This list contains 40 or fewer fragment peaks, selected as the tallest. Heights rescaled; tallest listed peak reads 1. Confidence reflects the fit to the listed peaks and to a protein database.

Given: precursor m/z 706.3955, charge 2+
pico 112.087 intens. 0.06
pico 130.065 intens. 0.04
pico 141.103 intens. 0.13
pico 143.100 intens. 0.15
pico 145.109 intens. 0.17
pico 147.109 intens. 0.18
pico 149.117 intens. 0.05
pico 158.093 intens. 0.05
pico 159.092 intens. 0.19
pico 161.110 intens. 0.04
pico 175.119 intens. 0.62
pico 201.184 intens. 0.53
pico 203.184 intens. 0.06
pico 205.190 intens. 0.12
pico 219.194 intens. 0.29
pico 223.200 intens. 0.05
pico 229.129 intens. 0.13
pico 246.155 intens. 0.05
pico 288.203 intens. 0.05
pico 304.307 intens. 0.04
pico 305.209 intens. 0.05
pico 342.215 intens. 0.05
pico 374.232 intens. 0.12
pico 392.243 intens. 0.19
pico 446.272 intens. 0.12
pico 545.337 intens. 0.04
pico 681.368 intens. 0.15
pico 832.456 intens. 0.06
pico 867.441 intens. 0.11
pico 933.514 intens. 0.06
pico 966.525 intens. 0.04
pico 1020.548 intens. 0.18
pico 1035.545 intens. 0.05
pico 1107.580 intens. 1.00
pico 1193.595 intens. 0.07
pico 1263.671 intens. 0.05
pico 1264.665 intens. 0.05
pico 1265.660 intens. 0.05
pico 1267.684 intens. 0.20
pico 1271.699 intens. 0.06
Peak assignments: 112.087 = Imm-R-NH3, 158.093 = y1-NH3, 159.092 = Imm-W, 175.119 = y1, 229.129 = y2-NH3, 246.155 = y2, 305.209 = whole tag, 342.215 = y3-NH3, 392.243 = b1, 446.272 = y4, 545.337 = y5, 681.368 = b4, 832.456 = y7, 867.441 = b5, 933.514 = y8, 966.525 = b6, 1020.548 = y9, 1035.545 = b7-H2O
Match: (+304.21)-SSTTWVSLAR
Reliability: confident, 99%
Other contenders: none
Modified residues: an iTRAQ 8-plex tag on the N-terminus
Molecular formula: C55[13C]7H102N17[15N]O19
Calculated mass: 1410.7774 Da
Precursor mass error: -0.7 ppm
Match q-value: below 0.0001
Measured neutral mass: 1410.776 Da
Residues the ladder does not order: S7-L8

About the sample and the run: The analysed material came from Acanthochromis polyacanthus. Experimental condition: material: whole brain; time: juvenile, 5 weeks old; extract: protein, tryptic peptides, SCX fractionated; mixed channels: control and elevated CO2 (short-term, long-term, inter-generational) for sensitive and tolerant parental phenotypes. Cleaved with trypsin. Acquisition was done on Q Exactive HF.